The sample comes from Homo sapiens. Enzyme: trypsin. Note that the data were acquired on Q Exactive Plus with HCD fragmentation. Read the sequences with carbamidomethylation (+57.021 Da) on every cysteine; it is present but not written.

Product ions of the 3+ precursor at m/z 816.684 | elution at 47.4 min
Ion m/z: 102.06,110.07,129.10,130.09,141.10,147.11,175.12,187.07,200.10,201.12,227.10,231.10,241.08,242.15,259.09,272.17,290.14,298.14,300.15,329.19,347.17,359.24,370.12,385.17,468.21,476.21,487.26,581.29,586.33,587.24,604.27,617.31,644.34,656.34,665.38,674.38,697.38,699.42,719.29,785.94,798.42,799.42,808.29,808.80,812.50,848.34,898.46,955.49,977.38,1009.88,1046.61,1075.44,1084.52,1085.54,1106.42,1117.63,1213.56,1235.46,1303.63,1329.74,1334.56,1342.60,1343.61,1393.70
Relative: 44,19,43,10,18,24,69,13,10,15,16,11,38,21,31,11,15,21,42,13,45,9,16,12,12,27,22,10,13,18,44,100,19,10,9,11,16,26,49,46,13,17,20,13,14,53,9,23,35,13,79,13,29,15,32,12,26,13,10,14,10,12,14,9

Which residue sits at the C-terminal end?
R (arginine).

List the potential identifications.
1. ADLLQREEEEEEEEDQEGDR [0.99]

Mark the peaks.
{"175.12": "y1", "290.14": "y2", "347.17": "y3", "476.21": "y4", "604.27": "y5", "719.29": "y6", "848.34": "y7", "977.38": "y8", "1106.42": "y9", "1235.46": "y10", "187.07": "b2", "300.15": "b3", "955.49": "b8", "1084.52": "b9", "1213.56": "b10", "1342.60": "b11", "587.24": "y5-NH3", "1009.88": "y16-NH3²⁺", "102.06": "E immonium", "1343.61": "b11 13C"}

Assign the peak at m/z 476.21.
The peak at m/z 476.21 is assigned to y4, which represents the last 4 residues (EGDR), charge 1+.

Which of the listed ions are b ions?
b2, b3, b8, b9, b10 and b11.